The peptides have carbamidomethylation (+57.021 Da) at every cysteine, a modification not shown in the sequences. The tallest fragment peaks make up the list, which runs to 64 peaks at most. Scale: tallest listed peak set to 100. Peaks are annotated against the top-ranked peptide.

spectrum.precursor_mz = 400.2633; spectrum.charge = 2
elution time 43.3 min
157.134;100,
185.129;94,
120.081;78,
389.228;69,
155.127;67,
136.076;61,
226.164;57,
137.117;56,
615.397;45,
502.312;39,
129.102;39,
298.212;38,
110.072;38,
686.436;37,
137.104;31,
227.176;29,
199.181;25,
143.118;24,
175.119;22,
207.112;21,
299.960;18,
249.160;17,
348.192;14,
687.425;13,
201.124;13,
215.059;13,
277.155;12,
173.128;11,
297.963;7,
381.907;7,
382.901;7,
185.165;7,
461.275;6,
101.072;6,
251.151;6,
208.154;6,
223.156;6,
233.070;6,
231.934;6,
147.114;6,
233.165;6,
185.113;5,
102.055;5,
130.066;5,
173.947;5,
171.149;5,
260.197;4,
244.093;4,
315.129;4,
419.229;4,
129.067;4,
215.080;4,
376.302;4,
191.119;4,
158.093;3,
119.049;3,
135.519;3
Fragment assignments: {"imm(Y)": 136.076, "y1-18": 137.117, "y1": 155.127, "a2": 157.134, "b2": 185.129, "int IL-28": 199.181, "y2-18": 208.154, "y2": 226.164, "int IL": 227.176, "int LY-28": 249.160, "int LY": 277.155, "b3": 298.212, "int LYA": 348.192, "y3": 389.228, "int AILY": 461.275, "y4": 502.312, "y5": 615.397, "y6": 686.436}
Best match: LAILYAK(+8) (almost certain, 99%)
Modified residues: a heavy SILAC label on K7 | Molecular formula: C33[13C]6H66N6[15N]2O9 | Theoretical neutral mass: 798.5095 Da | Error: +3.2 ppm | Share of listed intensity explained: 63% | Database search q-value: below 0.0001

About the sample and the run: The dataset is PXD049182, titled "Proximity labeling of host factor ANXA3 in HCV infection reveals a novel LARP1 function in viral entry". The enzyme used for digestion was trypsin. Instrument and fragmentation method: Q Exactive, HCD.